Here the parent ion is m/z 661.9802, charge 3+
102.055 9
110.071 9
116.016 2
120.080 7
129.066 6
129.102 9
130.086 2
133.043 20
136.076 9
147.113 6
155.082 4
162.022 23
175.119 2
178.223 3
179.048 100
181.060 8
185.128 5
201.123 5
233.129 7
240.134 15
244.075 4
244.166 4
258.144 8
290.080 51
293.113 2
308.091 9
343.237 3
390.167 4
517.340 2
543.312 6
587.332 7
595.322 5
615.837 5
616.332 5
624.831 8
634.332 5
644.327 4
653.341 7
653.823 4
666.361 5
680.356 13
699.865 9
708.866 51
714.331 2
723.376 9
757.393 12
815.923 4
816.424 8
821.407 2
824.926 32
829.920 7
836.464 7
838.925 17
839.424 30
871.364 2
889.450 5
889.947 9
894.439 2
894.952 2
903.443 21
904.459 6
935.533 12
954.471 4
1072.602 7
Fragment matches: 179.048 = y1 | 290.080 = y2-H2O | 708.866 = b14^2+ | 839.424 = b16^2+ M+1 | 903.443 = b17^2+ | 133.043 = immonium C(cam) | 838.925 = b16^2+ | 240.134 = b3-H2O | 680.356 = b13^2+ | 757.393 = b15^2+ | 935.533 = b9 | 308.091 = y2 | 723.376 = b7 | 110.071 = immonium H | 699.865 = b14-H2O^2+ | 102.055 = immonium E | 136.076 = immonium Y | 258.144 = b3 | 836.464 = b8 | 1072.602 = b10 | 829.920 = b16-H2O^2+ | 201.123 = int SL | 595.322 = b6 | 616.332 = b12^2+ M+1 | 615.837 = b12^2+ | 155.082 = int GP | 390.167 = int PYE | 293.113 = int YE | 894.439 = b17-H2O^2+ | 894.952 = b17-H2O^2+ M+1
Candidate: GSLISHQLVHTGEGPYEC[+57.0215] (99%)
Matched intensity: 68%
Observed mass: 1982.919 Da
Termini: one end was not made by the enzyme

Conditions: The sample: run type: standard; material: synthetic tryptic peptide pool. The mass spectrometer used was Orbitrap Fusion ETD, with HCD as the fragmentation method. The sample consists of synthetic peptides.